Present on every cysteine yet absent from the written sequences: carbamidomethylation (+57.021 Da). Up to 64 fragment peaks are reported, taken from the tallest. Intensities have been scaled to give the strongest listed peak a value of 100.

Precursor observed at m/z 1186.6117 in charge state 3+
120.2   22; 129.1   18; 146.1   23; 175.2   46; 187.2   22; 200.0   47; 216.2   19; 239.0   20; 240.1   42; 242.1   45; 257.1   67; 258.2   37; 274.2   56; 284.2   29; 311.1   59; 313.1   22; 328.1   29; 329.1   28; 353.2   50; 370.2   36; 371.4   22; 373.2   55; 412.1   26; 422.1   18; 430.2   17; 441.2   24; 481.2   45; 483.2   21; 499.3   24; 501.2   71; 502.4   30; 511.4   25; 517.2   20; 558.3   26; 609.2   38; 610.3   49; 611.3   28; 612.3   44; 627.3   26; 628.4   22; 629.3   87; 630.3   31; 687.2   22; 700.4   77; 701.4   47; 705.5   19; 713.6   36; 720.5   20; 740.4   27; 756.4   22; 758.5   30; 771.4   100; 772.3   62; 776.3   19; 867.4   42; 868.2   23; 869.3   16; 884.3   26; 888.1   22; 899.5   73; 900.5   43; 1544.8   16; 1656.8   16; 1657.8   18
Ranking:
- QQLQEKEEFISTLQAQLSQTQAEQAAQQVVR, fairly confident
Elemental formula: C151H249N45O54
Calculated monoisotopic mass: 3556.8122 Da
Error: +0.3 ppm
Backbone bonds with an ion: 13 of 30
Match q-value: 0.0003
Order not fixed by the main ion series: Q4-E5, K6-E7, E8-Q16, L17-E23
Peak annotations: 175.2 y1, 274.2 y2, 373.2 y3, 187.2 y3++, 501.2 y4, 629.3 y5, 700.4 y6, 771.4 y7, 899.5 y8, 1656.8 y15, 257.1 b2, 370.2 b3, 627.3 b5, 884.3 b7, 612.3 y5-NH3, 239.0 b2-H2O, 240.1 b2-NH3, 353.2 b3-NH3, 481.2 b4-NH3, 610.3 b5-NH3, 867.4 b7-NH3, 120.2 immonium F, 502.4 y4 13C, 630.3 y5 13C, 772.3 y7 13C, 900.5 y8 13C, 1657.8 y15 13C

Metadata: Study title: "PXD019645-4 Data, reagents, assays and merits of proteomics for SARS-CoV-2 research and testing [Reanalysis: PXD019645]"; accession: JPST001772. Protease: trypsin. MS used: Orbitrap Fusion Lumos. Fragment m/z values are accurate only to about 0.5.